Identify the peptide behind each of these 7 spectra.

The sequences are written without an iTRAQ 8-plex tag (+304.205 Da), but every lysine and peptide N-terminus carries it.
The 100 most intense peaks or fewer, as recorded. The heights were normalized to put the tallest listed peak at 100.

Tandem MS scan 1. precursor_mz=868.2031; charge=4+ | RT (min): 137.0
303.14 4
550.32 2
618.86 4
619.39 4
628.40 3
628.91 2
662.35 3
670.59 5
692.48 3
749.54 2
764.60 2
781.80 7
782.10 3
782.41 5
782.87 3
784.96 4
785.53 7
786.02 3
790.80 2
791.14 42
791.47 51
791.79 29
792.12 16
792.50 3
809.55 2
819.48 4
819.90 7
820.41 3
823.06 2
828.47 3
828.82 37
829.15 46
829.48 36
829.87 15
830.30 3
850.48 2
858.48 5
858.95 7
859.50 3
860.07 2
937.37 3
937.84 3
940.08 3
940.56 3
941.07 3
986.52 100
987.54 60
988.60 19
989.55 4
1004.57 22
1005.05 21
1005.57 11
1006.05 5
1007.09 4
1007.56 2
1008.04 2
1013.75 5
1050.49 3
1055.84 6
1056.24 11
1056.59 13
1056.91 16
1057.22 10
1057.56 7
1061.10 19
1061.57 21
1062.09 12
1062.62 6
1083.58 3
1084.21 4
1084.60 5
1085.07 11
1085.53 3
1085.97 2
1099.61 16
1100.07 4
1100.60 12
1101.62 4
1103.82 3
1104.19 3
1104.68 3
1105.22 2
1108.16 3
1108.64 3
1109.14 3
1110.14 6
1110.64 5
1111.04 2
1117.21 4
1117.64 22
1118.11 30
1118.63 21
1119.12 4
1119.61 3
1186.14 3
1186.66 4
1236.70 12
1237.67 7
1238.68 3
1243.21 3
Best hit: FNKEQQNAFYEILHLPNLTEEQR [firm, 99%]
Calculated monoisotopic mass: 3468.8251 Da | Residues whose order the peaks leave open: F1-E11, P16-L18, T19-E21, Q22-R23
Matched peaks: y2 (303.14) | y5 (662.35) | b14(3+) (791.47) | b15(3+) (829.15) | y8 (986.52) | y8 M+1 (987.54) | b11(2+) (1004.57) | b21(3+) (1056.91) | b12(2+) (1061.10) | y9 (1099.61) | b13(2+) (1117.64) | y10 (1236.70)

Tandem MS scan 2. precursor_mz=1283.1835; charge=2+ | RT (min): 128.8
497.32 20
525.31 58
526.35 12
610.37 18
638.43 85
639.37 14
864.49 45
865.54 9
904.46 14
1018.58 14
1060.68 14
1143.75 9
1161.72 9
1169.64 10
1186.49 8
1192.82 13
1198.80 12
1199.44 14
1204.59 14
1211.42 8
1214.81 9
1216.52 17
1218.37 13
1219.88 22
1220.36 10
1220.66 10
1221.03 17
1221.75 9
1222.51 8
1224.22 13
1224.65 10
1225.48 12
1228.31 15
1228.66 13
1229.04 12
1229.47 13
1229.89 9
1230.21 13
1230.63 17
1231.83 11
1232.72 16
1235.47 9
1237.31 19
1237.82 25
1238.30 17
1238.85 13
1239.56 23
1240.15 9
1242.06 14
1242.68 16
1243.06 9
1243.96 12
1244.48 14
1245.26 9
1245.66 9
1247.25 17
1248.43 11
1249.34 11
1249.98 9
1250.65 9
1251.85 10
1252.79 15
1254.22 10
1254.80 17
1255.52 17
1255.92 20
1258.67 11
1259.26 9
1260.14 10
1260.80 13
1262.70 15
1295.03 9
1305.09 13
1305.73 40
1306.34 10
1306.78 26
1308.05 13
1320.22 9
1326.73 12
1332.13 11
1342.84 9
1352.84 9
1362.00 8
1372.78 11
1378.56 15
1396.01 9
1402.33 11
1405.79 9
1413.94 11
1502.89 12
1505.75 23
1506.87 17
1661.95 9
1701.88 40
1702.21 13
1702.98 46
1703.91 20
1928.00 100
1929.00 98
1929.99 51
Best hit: GYLPEPVTVTWNSGTLTNGVR [good, 90%]
Calculated monoisotopic mass: 2564.3542 Da | Residues whose order the peaks leave open: G1-Y2, P4-E5, P6-V7, S13-R21
Matched peaks: a2 (497.32) | b2 (525.31) | b2 M+1 (526.35) | a3 (610.37) | b3 (638.43) | b3 M+1 (639.37) | b5 (864.49) | b5 M+1 (865.54) | y9 (904.46) | y10 (1018.58) | b7 (1060.68) | b8 (1161.72) | y11 (1204.59) | a9 (1232.72) | b9-H2O (1242.68) | b9 (1260.80) | y12 (1305.73) | y14 (1505.75) | y14 M+1 (1506.87) | b12 (1661.95) | y16 (1701.88) | y18 (1928.00) | y18 M+1 (1929.00)

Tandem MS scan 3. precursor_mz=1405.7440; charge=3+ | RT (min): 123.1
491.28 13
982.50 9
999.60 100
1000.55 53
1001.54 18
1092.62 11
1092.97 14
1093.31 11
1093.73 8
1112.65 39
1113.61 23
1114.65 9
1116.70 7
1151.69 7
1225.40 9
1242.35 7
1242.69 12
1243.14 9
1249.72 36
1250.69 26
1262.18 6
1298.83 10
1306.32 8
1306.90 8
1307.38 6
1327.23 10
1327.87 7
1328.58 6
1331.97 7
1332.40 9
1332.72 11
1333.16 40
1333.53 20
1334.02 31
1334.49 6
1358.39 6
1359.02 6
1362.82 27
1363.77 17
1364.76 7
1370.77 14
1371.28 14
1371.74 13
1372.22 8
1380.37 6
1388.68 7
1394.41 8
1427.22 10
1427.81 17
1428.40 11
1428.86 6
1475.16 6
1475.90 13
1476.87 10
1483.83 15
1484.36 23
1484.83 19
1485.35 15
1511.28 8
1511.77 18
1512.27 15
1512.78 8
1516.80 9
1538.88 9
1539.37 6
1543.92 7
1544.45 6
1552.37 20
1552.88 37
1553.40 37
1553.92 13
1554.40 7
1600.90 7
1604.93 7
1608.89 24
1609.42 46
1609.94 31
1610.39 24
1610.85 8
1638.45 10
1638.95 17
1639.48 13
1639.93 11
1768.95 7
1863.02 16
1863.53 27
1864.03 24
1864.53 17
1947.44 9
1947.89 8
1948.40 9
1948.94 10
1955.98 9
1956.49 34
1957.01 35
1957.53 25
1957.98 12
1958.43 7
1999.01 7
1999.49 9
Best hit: ADNKFNKEQQNAFYEILHLPNLNEEQR [good, 90%]
Calculated monoisotopic mass: 4214.2277 Da | Residues whose order the peaks leave open: A1-D2, N3-N6, E8-Y14, P20-E25, Q26-R27
Matched peaks: b2 (491.28) | y8-NH3 (982.50) | y8 (999.60) | y8 M+1 (1000.55) | y9 (1112.65) | y9 M+1 (1113.61) | y25(3+) (1242.69) | y20(2+) (1243.14) | y10 (1249.72) | y10 M+1 (1250.69) | b6 (1298.83) | b14(2+) (1306.32) | y11 (1362.82) | y11 M+1 (1363.77) | b15(2+) (1370.77) | b16(2+) (1427.22) | y12 (1475.90) | y12 M+1 (1476.87) | b17(2+) (1483.83) | b18(2+) (1552.37) | y13 (1604.93) | b19(2+) (1608.89) | y25(2+) (1863.02) | b25(2+) (1957.01)

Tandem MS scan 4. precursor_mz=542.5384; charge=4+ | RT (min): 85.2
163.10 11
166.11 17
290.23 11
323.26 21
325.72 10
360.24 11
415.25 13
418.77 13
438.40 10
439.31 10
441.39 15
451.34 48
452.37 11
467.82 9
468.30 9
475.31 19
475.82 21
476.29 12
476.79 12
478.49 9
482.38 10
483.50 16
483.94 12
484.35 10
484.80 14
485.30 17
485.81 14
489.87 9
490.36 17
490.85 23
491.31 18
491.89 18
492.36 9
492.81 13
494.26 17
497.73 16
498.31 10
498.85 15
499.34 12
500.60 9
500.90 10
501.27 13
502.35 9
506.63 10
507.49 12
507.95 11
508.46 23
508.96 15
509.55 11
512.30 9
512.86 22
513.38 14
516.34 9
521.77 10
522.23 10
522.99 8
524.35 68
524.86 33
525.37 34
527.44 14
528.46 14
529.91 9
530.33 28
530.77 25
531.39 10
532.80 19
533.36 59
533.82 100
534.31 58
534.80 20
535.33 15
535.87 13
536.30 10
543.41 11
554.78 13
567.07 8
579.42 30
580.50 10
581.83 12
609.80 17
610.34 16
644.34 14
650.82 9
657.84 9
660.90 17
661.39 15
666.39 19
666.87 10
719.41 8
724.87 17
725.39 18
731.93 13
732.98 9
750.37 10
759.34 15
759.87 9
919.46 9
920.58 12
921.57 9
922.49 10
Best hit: DDPSQSANVLGEAQK [good, 90%]
Calculated monoisotopic mass: 2166.1378 Da | Residues whose order the peaks leave open: D1-S4, S6-A7, G11-A13
Matched peaks: y1 (451.34) | y1 M+1 (452.37) | y7(2+) (524.86) | y2 (579.42) | y2 M+1 (580.50) | y8(2+) (581.83) | b9(2+) (609.80) | y10(2+) (660.90) | b10(2+) (666.39) | b4 (719.41) | y11(2+) (724.87)

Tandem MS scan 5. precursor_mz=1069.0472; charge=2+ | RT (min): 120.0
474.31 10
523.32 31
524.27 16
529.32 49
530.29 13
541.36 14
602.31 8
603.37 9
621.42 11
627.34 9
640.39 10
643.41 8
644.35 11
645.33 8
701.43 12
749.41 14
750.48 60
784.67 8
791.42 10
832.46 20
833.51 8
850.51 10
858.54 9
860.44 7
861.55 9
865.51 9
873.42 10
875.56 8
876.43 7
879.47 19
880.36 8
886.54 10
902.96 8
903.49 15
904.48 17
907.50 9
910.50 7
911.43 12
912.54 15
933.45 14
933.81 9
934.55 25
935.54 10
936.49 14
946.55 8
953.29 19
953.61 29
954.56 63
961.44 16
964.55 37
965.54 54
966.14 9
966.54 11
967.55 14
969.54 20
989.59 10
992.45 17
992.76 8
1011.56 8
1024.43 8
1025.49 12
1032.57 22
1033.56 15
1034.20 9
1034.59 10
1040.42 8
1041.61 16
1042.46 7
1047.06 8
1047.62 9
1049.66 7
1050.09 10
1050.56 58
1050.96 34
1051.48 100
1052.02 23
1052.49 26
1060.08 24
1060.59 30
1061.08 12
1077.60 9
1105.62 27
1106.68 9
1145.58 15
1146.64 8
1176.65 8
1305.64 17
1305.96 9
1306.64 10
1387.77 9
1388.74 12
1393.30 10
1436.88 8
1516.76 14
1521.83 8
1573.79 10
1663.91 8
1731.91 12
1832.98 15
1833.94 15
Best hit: TSQEELLAEMVQGQNR [firm, 99%]
Calculated monoisotopic mass: 2136.0788 Da | Residues whose order the peaks leave open: S2-Q3, G13-R16
Matched peaks: y4 (474.31) | y5 (602.31) | b3-H2O (603.37) | b3 (621.42) | y6 (701.43) | b4 (750.48) | y7 (832.46) | y7 M+1 (833.51) | b5-H2O (861.55) | b5 (879.47) | b5 M+1 (880.36) | y8 (961.44) | a6 (964.55) | b6 (992.45) | y9 (1032.57) | y9 M+1 (1033.56) | precursor-H2O(2+) (1060.08) | a7 (1077.60) | b7 (1105.62) | b7 M+1 (1106.68) | y10 (1145.58) | y10 M+1 (1146.64) | b8 (1176.65) | b9 (1305.64) | y12 (1387.77) | b10 (1436.88) | y13 (1516.76) | b12 (1663.91) | y15 (1731.91)

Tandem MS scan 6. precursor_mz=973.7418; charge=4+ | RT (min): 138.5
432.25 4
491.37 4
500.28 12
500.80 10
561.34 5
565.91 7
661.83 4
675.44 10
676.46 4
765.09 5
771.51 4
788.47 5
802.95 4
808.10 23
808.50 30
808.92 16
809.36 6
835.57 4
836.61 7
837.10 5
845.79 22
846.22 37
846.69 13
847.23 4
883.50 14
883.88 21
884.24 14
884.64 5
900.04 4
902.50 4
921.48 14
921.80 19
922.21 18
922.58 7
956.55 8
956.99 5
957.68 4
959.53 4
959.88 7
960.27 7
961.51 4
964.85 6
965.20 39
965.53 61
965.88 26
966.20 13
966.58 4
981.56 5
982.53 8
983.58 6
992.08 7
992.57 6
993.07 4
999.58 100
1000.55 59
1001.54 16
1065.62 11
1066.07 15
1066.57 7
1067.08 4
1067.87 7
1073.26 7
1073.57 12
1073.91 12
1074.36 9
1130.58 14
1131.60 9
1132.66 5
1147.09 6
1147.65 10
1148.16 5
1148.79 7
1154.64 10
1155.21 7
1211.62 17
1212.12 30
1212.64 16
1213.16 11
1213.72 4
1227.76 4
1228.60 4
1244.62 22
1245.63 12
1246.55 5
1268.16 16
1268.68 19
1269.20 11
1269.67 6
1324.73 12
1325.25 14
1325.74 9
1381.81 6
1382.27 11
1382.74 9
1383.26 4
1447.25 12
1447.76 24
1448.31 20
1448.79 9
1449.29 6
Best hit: ADNNFNKEQQNAFYEILNMPNLNEEQR [firm, 99%]
Calculated monoisotopic mass: 3890.9107 Da | Residues whose order the peaks leave open: A1-D2, N3-F13, E25-R27
Matched peaks: y3 (432.25) | b2 (491.37) | y8(2+) (500.28) | y4 (561.34) | y5 (675.44) | y5 M+1 (676.46) | y6 (788.47) | y7 (902.50) | y8-H2O (981.56) | y8 (999.58) | y8 M+1 (1000.55) | b13(2+) (1065.62) | y9 (1130.58) | y9 M+1 (1131.60) | b14(2+) (1147.09) | b15(2+) (1211.62) | y10 (1244.62) | y10 M+1 (1245.63) | b16(2+) (1268.16) | b17(2+) (1324.73) | b18(2+) (1381.81) | b19(2+) (1447.25)

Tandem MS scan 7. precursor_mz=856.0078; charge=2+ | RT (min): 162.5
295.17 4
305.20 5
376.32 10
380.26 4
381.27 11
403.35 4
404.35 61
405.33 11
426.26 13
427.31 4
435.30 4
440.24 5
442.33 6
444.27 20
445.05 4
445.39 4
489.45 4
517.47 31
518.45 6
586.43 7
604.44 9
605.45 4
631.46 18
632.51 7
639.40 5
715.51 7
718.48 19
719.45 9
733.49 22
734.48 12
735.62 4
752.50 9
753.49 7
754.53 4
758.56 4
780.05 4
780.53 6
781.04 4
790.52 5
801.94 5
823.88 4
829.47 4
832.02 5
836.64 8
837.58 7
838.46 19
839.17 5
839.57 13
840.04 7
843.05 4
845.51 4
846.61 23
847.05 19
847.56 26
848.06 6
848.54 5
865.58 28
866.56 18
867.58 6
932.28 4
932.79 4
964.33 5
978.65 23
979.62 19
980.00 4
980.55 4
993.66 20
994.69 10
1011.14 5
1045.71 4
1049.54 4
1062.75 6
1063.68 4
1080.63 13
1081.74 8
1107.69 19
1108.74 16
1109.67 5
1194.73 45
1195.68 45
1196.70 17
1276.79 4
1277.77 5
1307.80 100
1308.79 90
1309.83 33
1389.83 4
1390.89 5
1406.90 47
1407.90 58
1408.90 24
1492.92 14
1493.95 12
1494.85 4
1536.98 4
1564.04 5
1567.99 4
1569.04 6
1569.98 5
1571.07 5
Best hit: VLSEIFSPVLFR [firm, 99%]
Calculated monoisotopic mass: 1710.0023 Da | Residues whose order the peaks leave open: P8-V9
Matched peaks: y2-NH3 (305.20) | a1 (376.32) | b1 (404.35) | b1 M+1 (405.33) | y3 (435.30) | a2 (489.45) | b2 (517.47) | b2 M+1 (518.45) | b3-H2O (586.43) | b3 (604.44) | b3 M+1 (605.45) | y5 (631.46) | y5 M+1 (632.51) | b4-H2O (715.51) | y6 (718.48) | y6 M+1 (719.45) | b4 (733.49) | b4 M+1 (734.48) | b5 (846.61) | precursor-H2O(2+) (847.05) | y7 (865.58) | y7 M+1 (866.56) | y8 (978.65) | b6 (993.66) | b6 M+1 (994.69) | b7-H2O (1062.75) | b7-H2O M+1 (1063.68) | b7 (1080.63) | b7 M+1 (1081.74) | y9 (1107.69) | y9 M+1 (1108.74) | y10 (1194.73) | b9 (1276.79) | y11 (1307.80) | y11 M+1 (1308.79) | b10 (1389.83) | b11 (1536.98)

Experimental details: Derived from Mus musculus. Protein cleavage by trypsin. MS instrument: Orbitrap Fusion | fragmentation: CID. MS2 resolution: low (0.5 m/z tolerance).